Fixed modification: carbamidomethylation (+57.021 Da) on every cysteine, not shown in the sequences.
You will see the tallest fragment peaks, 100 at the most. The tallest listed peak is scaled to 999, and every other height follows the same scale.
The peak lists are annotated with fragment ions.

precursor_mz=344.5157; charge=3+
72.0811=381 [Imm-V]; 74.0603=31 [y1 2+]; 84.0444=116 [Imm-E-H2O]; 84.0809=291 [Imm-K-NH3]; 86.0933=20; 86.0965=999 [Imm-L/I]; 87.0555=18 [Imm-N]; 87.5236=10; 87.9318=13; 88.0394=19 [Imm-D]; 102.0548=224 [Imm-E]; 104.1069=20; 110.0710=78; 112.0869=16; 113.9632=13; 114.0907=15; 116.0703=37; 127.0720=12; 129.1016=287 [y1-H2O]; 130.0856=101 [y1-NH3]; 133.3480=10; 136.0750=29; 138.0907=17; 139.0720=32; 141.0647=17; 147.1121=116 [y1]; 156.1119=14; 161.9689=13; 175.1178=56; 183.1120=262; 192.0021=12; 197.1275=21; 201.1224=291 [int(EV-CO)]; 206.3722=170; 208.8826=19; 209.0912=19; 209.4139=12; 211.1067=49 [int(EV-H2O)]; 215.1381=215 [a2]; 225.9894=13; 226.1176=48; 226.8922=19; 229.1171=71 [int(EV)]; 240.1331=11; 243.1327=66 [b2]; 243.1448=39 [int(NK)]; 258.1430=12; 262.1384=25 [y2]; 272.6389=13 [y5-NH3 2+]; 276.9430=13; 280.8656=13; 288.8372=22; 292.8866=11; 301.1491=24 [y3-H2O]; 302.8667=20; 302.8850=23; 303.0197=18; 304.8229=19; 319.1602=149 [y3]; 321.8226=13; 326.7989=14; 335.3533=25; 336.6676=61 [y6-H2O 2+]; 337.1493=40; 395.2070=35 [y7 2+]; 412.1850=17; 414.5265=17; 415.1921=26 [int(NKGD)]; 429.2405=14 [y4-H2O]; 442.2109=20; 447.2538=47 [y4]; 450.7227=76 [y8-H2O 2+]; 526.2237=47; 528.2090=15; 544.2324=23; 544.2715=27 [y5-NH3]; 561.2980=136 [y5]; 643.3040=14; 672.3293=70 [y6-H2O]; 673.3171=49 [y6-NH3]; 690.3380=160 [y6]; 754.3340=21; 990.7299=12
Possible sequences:
1. LEVENKGDK (prob. 99%)
Theoretical neutral mass: 1030.5295 Da; Share of listed intensity explained: 74%; Bond coverage: 7 of 8; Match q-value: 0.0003; Protein: Myomesin-1 (Myom1, Q62234); Protein positions: 1166-1174; Taxon: Mus musculus; Neutral mass: 1030.525 Da; Order not shown by the fragments: L1-E2

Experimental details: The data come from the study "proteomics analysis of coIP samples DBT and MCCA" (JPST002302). The sample was prepared from Mus musculus. Proteins were cut into peptides with trypsin. For these measurements the instrument was Q Exactive and fragmentation was done by HCD.